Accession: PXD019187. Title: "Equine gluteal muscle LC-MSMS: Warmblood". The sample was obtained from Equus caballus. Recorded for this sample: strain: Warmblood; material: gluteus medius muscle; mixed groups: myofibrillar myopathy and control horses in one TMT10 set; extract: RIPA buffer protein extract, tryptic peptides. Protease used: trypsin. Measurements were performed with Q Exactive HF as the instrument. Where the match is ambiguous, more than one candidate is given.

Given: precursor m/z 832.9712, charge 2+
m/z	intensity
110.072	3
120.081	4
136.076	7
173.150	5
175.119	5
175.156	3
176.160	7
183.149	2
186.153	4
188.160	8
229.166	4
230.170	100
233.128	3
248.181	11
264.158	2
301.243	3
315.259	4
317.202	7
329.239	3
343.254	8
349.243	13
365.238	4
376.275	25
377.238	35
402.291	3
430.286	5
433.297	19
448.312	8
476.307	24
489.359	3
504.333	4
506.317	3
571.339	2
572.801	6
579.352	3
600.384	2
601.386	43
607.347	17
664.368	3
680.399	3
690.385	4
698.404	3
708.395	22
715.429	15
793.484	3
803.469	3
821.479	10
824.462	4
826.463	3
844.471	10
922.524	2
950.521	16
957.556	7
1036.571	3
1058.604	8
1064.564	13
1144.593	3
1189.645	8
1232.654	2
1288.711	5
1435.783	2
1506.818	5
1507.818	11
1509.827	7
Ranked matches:
1. [+229.1629]-FVMTIENPAGK[+229.1629] (confidence 0.99)
Modified residues: a TMT 6/10/11-plex tag on the N-terminus and a TMT 6/10/11-plex tag on K11
Elemental formula: C70[13C]8H127N15[15N]2O20S
Theoretical neutral mass: 1663.9373 Da
Precursor mass error: -5.7 ppm
Bonds covered: 10 of 10
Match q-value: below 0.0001
Ions assigned: 376.275 = y1; 433.297 = y2; 504.333 = y3; 601.386 = y4; 715.429 = y5; 844.471 = y6; 957.556 = y7; 1058.604 = y8; 1189.645 = y9; 1288.711 = y10; 377.238 = b1; 476.307 = b2; 607.347 = b3; 708.395 = b4; 821.479 = b5; 950.521 = b6; 1064.564 = b7; 1232.654 = b9; 698.404 = y5-NH3; 826.463 = y6-H2O; 690.385 = b4-H2O; 803.469 = b5-H2O; 1144.593 = b8-NH3; 349.243 = a1; 448.312 = a2; 579.352 = a3; 680.399 = a4; 793.484 = a5; 922.524 = a6; 1036.571 = a7; 824.462 = precursor-NH3^2; 120.081 = F immonium; 230.170 = tag ion